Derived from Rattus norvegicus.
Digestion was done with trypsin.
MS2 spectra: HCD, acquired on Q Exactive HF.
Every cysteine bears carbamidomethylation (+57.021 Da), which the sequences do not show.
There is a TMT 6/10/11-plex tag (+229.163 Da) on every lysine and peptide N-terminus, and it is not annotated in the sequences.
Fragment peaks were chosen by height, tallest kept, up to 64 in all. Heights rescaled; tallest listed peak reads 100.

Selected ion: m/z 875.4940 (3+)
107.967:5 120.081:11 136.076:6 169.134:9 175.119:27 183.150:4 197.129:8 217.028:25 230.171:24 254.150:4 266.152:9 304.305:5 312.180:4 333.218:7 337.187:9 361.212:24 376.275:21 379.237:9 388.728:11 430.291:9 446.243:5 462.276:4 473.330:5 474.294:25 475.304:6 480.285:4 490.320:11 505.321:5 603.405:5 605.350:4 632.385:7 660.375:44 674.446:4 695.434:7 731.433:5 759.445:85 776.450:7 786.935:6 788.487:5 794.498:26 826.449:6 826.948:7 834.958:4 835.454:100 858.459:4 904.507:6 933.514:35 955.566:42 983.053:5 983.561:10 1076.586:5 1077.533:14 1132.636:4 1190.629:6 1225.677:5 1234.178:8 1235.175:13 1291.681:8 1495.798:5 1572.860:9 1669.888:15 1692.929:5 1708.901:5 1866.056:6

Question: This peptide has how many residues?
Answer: Residues: 19.

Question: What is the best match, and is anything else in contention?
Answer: MLWVPVPPALTLGEDEKDR - confident, 99%

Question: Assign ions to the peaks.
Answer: {"175.119": "y(1)", "776.450": "y(4)", "388.728": "y(4)^2", "446.243": "y(5)^2", "1077.533": "y(7)", "1190.629": "y(8)", "1291.681": "y(9)", "1572.860": "y(12)", "786.935": "y(12)^2", "1669.888": "y(13)", "835.454": "y(13)^2", "933.514": "y(15)^2", "983.053": "y(16)^2", "1132.636": "y(18)^2", "361.212": "b(1)", "474.294": "b(2)", "660.375": "b(3)", "759.445": "b(4)", "955.566": "b(6)", "1225.677": "b(18)^2", "826.449": "y(13)-H2O^2", "826.948": "y(13)-NH3^2", "333.218": "a(1)", "632.385": "a(3)", "169.134": "internal VP-CO", "197.129": "internal VP", "266.152": "internal PPA", "379.237": "internal PPAL", "480.285": "internal PPALT", "230.171": "cleaved tag", "983.561": "y(16)^2 13C"}

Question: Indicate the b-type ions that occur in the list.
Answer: b1, b2, b3, b4, b6 and b18.

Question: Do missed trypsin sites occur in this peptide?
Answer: Missed cleavage count: 1; located after K17.

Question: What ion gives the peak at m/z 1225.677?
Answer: The peak at m/z 1225.677 belongs to b(18)^2, i.e. the first 18 residues (MLWVPVPPALTLGEDEKD), charge 2+.